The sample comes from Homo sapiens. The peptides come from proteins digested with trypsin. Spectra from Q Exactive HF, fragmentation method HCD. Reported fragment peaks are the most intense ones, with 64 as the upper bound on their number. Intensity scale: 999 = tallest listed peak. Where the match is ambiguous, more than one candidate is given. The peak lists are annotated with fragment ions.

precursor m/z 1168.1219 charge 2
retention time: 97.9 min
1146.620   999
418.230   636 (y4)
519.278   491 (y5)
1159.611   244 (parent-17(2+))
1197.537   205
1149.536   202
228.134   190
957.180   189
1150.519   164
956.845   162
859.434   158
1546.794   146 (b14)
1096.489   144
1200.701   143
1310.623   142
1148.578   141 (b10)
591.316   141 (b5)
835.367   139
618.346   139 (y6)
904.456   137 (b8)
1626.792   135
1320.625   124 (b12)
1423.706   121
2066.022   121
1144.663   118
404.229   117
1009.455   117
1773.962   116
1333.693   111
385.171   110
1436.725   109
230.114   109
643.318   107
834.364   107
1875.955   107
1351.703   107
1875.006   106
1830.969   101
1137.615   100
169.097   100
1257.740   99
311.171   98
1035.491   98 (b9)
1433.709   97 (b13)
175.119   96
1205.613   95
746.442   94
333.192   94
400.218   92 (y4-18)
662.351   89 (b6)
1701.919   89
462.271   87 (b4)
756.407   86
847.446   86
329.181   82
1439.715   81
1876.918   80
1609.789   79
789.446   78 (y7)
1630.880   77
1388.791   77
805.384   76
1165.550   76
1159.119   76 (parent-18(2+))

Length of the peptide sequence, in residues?
The peptide has 21 residues.

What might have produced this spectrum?
KAYVEANQMLGDLIK(+43.01)VTPSSK
Posterior probability: 0.90
Alternatives: -

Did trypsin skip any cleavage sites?
It contains 1, located after K1.

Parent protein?
Pyruvate carboxylase, mitochondrial (PC, P11498), residues 892 to 912.

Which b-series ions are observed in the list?
b4, b5, b6, b8, b9, b10, b12, b13 and b14.

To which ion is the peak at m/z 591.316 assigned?
At m/z 591.316: b5, corresponding to the first 5 residues (KAYVE), charge 1+.